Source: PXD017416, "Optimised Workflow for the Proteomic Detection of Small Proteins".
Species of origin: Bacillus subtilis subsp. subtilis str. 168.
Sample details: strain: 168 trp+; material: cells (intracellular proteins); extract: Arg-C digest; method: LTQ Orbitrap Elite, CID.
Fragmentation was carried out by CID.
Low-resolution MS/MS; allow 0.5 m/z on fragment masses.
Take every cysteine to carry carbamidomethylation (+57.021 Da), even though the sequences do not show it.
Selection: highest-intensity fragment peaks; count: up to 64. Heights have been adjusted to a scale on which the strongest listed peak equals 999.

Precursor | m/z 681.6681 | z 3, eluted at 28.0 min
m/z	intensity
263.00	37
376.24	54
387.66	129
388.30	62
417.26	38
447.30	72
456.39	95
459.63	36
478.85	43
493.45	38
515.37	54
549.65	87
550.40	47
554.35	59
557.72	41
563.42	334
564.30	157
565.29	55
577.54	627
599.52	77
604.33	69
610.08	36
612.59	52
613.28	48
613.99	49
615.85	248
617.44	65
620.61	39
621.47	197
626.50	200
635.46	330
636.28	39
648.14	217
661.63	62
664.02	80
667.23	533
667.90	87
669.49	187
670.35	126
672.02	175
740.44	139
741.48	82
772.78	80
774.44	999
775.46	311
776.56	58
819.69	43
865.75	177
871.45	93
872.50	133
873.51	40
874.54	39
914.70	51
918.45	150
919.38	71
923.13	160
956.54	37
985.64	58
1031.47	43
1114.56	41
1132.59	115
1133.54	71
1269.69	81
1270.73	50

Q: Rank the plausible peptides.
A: TPDGEFRDITHPINSSTR (prob. 99%)

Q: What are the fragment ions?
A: 387.66 (y7^2); 456.39 (y8^2 or b12^3); 563.42 (y10^2); 577.54 (y15^3); 615.85 (y16^3); 626.50 (b11-H2O^2); 635.46 (b11^2); 648.14 (y17^3); 740.44 (b13^2); 774.44 (y7); 775.46 (y7 M+1); 865.75 (y15^2); 918.45 (b8); 919.38 (b8 M+1); 923.13 (y16^2); 1031.47 (b9); 1114.56 (b10-H2O); 1132.59 (b10); 1133.54 (b10 M+1); 1269.69 (b11); 1270.73 (b11 M+1)